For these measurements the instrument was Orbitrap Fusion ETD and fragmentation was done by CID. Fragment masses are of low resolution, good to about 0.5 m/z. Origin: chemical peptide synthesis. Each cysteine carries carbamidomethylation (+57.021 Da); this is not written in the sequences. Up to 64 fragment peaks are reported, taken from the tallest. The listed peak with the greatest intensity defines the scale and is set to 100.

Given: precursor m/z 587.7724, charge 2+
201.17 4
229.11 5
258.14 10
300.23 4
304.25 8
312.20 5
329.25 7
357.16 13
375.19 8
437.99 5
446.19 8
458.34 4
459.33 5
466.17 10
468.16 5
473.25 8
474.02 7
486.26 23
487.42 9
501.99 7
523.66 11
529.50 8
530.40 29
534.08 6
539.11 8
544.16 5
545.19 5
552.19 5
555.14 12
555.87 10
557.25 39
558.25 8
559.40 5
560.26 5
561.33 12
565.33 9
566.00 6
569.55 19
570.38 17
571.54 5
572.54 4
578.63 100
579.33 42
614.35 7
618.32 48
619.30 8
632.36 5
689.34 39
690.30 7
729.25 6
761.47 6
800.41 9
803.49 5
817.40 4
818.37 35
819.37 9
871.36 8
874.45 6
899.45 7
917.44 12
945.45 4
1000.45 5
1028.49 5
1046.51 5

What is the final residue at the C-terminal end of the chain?
Arginine, written R.

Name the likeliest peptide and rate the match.
GAEVEAGDAAER - almost certain

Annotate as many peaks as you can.
258.14,b3
304.25,y2
329.25,a4
357.16,b4
375.19,y3
446.19,y4
459.33,y9++
468.16,b5-H2O
486.26,b5
487.42,b5 iso1
523.66,y10++
544.16,y5-NH3
557.25,b6
558.25,b6 iso1
561.33,y5
578.63,precursor-H2O++
614.35,b7
618.32,y6
619.30,y6 iso1
689.34,y7
690.30,y7 iso1
729.25,b8
800.41,b9 or y8-H2O
818.37,y8
819.37,y8 iso1
871.36,b10
899.45,y9-H2O
917.44,y9
1000.45,b11
1028.49,y10-H2O
1046.51,y10

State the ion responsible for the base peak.
m/z 578.63 is labelled precursor-H2O++, which refers to the whole peptide after loss of water.